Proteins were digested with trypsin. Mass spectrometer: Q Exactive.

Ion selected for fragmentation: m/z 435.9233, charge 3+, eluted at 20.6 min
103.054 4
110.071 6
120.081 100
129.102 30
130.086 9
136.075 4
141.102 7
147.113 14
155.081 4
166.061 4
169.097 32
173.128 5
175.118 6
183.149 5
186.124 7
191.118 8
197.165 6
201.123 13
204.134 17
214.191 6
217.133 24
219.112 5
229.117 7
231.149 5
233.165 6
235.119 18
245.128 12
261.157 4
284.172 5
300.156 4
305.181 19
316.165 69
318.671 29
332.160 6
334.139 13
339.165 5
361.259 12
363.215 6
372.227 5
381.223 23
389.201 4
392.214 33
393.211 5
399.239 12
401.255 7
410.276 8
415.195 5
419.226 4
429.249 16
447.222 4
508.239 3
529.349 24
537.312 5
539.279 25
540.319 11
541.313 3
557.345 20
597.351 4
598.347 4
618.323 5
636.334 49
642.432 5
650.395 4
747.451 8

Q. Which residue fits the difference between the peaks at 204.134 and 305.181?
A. The residue mass of threonine (T) is 101.048, which matches the gap of 101.047.

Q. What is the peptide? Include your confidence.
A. KIPAFLPFSTGK
Estimated confidence: firm, 99%
Lower-ranked matches: none in contention

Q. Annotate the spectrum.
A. y1 = 147.113, y2 = 204.134, y3 = 305.181, y4 = 392.214, y5 = 539.279, y6 = 636.334, y6^2+ = 318.671, b4 = 410.276, b5 = 557.345, y1-H2O = 129.102, y1-NH3 = 130.086, y2-H2O = 186.124, y6-H2O = 618.323, b5-NH3 = 540.319, a2 = 214.191, a5 = 529.349, PA-CO internal = 141.102, PA internal = 169.097, PF-CO internal = 217.133, FL-CO internal = 233.165, PF internal = 245.128, FL internal = 261.157, PAF internal = 316.165, PFS internal = 332.160, IPAF internal = 429.249, immonium F = 120.081
Probably mixed in: FADILPLGVPHK (3+, m/z 436.25): b2 = 219.112, y2 = 284.172, b3 = 334.139, y3 = 381.223, b4 = 447.222, y5 = 537.312, y6 = 650.395, y7 = 747.451